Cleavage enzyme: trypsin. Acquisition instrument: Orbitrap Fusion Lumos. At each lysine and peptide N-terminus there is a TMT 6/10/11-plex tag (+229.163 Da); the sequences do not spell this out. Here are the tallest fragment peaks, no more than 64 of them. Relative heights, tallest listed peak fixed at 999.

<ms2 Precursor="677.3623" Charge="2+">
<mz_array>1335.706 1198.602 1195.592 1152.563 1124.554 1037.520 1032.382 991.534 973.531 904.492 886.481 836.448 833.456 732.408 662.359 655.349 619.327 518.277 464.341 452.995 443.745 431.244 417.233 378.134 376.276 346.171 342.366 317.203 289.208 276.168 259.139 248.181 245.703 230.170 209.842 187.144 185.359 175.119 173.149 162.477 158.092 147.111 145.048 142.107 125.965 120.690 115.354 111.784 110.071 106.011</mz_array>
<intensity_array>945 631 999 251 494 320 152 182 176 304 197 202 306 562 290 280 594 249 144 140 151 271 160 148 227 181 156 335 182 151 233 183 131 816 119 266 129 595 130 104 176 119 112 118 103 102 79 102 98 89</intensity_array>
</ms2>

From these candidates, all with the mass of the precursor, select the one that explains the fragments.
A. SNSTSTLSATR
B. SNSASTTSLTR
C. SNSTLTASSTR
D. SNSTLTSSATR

Option C: SNSTLTASSTR. Matched b and y ions by option: 8 for A, 7 for B, 12 for C and 10 for D.

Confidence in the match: near certain
Annotation: 158.092 is y1-NH3 | 175.119 is y1 | 230.170 is intact tag | 259.139 is y2-NH3 | 276.168 is y2 | 289.208 is a1 | 317.203 is b1 | 346.171 is y3-NH3 | 431.244 is b2 | 518.277 is b3 | 619.327 is b4 | 732.408 is b5 | 833.456 is b6 | 836.448 is y8 | 886.481 is b7-H2O | 904.492 is b7 | 991.534 is b8 | 1037.520 is y10